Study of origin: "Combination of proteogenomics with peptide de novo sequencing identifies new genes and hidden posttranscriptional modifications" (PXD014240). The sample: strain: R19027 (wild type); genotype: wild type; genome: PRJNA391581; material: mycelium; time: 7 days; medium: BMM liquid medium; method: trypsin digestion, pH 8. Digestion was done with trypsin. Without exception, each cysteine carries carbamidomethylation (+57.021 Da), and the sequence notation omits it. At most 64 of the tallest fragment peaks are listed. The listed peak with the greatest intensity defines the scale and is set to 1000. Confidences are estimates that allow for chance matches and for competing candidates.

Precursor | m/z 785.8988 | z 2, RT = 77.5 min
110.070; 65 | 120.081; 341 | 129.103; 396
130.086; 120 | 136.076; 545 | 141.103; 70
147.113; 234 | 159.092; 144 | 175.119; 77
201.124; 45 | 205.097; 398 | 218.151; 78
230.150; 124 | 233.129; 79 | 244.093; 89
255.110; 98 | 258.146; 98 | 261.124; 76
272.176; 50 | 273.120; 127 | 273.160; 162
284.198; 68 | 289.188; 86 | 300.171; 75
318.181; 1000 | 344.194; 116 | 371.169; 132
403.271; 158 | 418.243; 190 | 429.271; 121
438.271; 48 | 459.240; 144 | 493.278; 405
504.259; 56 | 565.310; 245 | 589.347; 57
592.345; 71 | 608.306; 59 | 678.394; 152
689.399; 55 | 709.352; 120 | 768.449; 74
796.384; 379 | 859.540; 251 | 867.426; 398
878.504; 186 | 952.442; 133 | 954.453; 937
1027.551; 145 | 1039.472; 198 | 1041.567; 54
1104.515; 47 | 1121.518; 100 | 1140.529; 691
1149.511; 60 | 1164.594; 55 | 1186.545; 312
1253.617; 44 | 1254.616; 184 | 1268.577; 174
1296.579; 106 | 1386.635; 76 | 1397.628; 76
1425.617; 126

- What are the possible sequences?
  FGLLWSASTDGFAAK - 99%

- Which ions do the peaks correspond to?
  120.081 = immonium F | 129.103 = y1-H2O | 130.086 = y1-NH3 | 147.113 = y1 | 159.092 = immonium W | 201.124 = y2-NH3 | 205.097 = b2 | 218.151 = y2 | 284.198 = internal GLL | 289.188 = y3 | 300.171 = b3-H2O | 318.181 = b3 | 418.243 = y4-H2O | 493.278 = y5 | 608.306 = y6 | 709.352 = y7 | 796.384 = y8 | 867.426 = y9 | 954.453 = y10 | 1140.529 = y11 | 1253.617 = y12

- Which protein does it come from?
  Peptidase M20 dimerisation domain-containing protein (SMACR_03339, A0A8S8ZIS1), residues 507 to 521.

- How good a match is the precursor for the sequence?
  The expected m/z is 785.8986, making the error +0.2 ppm.

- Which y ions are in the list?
  y1, y2, y3, y5, y6, y7, y8, y9, y10, y11 and y12.